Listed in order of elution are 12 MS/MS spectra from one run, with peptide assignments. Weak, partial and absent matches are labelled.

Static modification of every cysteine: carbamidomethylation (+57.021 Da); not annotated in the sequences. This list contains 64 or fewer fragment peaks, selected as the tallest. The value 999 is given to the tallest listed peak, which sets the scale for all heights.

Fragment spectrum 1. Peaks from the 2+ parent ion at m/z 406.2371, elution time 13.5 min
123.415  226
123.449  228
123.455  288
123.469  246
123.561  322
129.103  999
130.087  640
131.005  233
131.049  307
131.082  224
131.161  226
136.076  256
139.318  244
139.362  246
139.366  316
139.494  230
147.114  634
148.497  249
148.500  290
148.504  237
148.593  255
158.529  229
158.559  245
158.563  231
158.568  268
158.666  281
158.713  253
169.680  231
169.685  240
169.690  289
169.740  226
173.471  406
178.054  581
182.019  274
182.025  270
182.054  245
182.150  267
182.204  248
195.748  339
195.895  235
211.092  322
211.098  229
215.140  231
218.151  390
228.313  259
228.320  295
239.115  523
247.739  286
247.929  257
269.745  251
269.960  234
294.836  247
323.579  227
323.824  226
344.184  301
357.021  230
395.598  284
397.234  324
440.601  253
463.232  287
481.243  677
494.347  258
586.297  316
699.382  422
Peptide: HTIEIAK, 50%
Peaks accounted for: 129.103 = y1-H2O; 481.243 = b4; 130.087 = y1-NH3; 147.114 = y1; 239.115 = b2; 218.151 = y2; 397.234 = prec-H2O++; 463.232 = b4-H2O

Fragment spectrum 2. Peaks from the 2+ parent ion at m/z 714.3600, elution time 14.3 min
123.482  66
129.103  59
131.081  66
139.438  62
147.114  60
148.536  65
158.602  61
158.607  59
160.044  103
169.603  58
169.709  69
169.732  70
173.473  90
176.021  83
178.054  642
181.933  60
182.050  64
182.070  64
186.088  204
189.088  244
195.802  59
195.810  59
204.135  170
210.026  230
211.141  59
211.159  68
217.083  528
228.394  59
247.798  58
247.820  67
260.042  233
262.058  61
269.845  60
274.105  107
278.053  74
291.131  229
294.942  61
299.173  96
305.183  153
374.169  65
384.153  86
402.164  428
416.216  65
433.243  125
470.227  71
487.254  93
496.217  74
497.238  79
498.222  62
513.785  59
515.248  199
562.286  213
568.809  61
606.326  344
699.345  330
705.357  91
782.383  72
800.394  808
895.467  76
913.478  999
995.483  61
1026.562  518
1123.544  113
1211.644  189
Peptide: no reliable match

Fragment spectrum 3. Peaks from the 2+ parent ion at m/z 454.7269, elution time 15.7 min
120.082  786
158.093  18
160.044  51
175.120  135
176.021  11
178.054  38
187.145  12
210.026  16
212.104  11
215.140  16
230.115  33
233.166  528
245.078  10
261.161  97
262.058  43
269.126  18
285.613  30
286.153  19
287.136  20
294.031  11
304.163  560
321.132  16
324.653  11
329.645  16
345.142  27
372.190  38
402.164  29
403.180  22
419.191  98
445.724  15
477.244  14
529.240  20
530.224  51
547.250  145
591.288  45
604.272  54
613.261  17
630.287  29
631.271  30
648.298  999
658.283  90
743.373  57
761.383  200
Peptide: FLTQDER, 99%
Calculated mass: 907.4399 Da
Share of listed intensity explained: 89%
Cleavages seen: 6 of 6
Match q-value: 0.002
Peaks accounted for: 648.298 = y5; 120.082 = F immonium; 304.163 = y2; 233.166 = a2; 761.383 = y6; 547.250 = y4; 175.120 = y1; 419.191 = y3; 261.161 = b2; 743.373 = y6-H2O; 530.224 = y4-NH3; 372.190 = y6-H2O++; 230.115 = int(TQ); 631.271 = y5-NH3; 630.287 = y5-H2O; 402.164 = y3-NH3; 345.142 = int(TQD); 287.136 = y2-NH3; 529.240 = y4-H2O; 286.153 = y2-H2O; 158.093 = y1-NH3; 215.140 = int(LT); 445.724 = prec-H2O++; 187.145 = int(LT-CO); 212.104 = int(TQ-H2O); 324.653 = y5++; 245.078 = int(DE)

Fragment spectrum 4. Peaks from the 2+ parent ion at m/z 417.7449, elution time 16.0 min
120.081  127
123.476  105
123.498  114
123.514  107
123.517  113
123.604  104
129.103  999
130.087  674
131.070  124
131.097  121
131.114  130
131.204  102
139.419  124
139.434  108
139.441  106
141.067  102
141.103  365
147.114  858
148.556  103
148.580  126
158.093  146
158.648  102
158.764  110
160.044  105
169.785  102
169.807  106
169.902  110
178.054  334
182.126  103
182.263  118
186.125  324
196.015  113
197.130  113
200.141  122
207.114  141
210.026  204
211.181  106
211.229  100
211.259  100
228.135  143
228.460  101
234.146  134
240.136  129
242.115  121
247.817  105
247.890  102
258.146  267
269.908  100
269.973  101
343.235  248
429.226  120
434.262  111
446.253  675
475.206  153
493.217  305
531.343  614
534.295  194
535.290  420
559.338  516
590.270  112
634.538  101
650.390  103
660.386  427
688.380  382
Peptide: RFAAIEK, 35%
Peaks accounted for: 129.103 = y1-H2O; 147.114 = y1; 446.253 = b4; 130.087 = y1-NH3; 531.343 = a5; 559.338 = b5; 660.386 = a6; 688.380 = b6; 258.146 = y2-H2O; 120.081 = F immonium; 429.226 = b4-NH3

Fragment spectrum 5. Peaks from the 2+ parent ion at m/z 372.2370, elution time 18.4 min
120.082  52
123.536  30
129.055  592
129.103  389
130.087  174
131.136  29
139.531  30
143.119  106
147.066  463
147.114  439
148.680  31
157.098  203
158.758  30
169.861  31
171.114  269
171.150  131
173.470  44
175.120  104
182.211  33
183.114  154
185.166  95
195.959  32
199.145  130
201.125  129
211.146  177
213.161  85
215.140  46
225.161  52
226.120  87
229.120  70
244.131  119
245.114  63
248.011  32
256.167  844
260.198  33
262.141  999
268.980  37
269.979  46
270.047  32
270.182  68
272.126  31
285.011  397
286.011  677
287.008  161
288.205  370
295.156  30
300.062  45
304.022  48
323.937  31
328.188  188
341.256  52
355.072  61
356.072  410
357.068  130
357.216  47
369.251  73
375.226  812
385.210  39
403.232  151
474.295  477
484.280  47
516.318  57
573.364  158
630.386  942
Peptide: IGVVLDK, 95%
Calculated mass: 742.4589 Da
Share of listed intensity explained: 52%
Cleavages seen: 6 of 6
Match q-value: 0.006
Peaks accounted for: 262.141 = y2; 630.386 = y6; 256.167 = int(GVV); 375.226 = y3; 474.295 = y4; 147.114 = y1; 129.103 = y1-H2O; 171.114 = b2; 328.188 = int(VLD); 130.087 = y1-NH3; 573.364 = y5; 244.131 = y2-H2O; 143.119 = a2; 369.251 = b4; 270.182 = b3; 245.114 = y2-NH3; 341.256 = a4; 357.216 = y3-H2O

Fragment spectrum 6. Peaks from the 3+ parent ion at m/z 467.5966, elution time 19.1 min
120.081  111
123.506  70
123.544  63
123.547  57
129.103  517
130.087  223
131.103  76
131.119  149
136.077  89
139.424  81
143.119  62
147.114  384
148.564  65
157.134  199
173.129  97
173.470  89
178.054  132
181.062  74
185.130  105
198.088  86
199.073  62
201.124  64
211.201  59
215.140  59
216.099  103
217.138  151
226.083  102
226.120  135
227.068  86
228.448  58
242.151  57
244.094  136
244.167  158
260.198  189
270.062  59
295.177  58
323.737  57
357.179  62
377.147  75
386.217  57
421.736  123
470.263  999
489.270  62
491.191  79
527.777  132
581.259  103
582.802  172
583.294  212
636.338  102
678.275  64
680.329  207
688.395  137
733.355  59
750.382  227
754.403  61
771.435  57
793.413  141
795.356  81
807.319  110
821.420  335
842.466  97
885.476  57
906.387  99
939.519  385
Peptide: NELNSIKNEVIK, 65%
Peaks accounted for: 129.103 = y1-H2O; 147.114 = y1; 130.087 = y1-NH3; 260.198 = y2; 244.094 = b2; 216.099 = a2; 226.083 = b2-H2O; 227.068 = b2-NH3; 357.179 = b3

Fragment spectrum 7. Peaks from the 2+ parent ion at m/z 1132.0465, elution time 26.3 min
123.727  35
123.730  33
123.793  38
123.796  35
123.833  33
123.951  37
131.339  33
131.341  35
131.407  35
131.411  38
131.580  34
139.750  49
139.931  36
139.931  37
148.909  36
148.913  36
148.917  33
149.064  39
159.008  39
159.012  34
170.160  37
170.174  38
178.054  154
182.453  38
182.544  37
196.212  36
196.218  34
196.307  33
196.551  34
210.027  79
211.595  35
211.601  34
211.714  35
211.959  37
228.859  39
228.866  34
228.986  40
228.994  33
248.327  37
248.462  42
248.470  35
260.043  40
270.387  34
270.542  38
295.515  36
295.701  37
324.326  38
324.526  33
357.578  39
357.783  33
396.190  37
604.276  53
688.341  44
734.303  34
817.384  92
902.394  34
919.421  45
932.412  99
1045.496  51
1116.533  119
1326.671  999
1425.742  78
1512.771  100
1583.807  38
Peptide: no confident match

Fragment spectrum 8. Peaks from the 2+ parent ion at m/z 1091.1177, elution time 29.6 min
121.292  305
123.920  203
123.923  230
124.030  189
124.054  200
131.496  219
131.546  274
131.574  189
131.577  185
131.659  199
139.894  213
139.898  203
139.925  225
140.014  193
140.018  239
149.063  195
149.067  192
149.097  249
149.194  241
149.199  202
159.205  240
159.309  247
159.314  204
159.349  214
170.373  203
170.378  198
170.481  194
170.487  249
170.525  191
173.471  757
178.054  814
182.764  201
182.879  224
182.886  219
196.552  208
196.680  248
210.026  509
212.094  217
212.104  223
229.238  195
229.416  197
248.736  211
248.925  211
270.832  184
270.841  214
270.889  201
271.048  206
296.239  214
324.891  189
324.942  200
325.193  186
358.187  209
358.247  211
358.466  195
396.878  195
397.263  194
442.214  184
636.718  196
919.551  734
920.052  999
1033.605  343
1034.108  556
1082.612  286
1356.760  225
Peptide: unknown

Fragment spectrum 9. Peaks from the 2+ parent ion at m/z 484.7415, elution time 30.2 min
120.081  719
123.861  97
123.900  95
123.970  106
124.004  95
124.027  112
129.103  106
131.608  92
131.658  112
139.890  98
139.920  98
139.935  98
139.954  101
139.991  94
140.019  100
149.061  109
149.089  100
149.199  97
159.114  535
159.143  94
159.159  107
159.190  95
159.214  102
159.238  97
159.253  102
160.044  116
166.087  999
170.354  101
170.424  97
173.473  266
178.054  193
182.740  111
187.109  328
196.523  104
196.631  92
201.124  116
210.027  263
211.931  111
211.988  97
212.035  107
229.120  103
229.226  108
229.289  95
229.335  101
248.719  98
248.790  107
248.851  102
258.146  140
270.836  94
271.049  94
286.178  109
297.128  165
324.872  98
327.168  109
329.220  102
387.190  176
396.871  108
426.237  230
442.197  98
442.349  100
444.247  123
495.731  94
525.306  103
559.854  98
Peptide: unidentified

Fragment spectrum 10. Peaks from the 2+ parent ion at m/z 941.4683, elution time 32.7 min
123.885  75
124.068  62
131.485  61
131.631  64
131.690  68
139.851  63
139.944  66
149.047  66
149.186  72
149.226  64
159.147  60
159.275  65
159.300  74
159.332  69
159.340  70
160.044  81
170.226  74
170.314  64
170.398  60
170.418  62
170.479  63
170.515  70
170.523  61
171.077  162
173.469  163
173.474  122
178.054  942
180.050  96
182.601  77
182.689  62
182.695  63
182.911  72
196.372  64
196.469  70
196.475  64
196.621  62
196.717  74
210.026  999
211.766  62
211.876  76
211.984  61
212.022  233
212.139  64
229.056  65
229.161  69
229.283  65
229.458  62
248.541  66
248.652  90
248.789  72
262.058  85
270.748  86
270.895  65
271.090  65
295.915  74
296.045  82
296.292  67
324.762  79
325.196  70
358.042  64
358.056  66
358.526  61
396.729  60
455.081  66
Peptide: no peptide assigned

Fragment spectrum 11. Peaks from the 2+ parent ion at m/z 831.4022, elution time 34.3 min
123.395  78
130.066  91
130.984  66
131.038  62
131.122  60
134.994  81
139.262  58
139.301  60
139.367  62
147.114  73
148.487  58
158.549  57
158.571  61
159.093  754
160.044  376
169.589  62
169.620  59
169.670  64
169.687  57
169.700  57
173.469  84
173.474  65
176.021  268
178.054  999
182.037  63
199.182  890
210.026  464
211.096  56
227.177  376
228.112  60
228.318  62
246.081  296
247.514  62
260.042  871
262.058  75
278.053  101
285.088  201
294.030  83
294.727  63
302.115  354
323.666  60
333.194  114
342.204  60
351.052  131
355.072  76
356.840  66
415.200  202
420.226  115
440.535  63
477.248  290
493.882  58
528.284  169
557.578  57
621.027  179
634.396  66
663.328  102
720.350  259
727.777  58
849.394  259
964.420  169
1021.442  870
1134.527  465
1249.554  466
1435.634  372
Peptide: none found

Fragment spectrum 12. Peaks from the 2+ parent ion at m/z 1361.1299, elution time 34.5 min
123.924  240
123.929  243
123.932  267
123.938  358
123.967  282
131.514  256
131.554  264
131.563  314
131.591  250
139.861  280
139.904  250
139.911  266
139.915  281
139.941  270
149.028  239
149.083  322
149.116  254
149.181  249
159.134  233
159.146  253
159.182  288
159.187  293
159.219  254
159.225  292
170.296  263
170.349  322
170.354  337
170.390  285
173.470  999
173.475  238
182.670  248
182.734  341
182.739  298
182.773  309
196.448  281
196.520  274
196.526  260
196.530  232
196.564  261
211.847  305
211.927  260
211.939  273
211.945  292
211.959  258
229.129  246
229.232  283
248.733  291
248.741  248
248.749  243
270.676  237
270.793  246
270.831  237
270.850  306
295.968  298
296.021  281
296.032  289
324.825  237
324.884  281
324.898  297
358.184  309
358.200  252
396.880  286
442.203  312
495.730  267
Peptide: no reliable match

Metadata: Source species: Candidatus Kuenenia stuttgartensis. The digestion used trypsin. Measured on Orbitrap Fusion (HCD).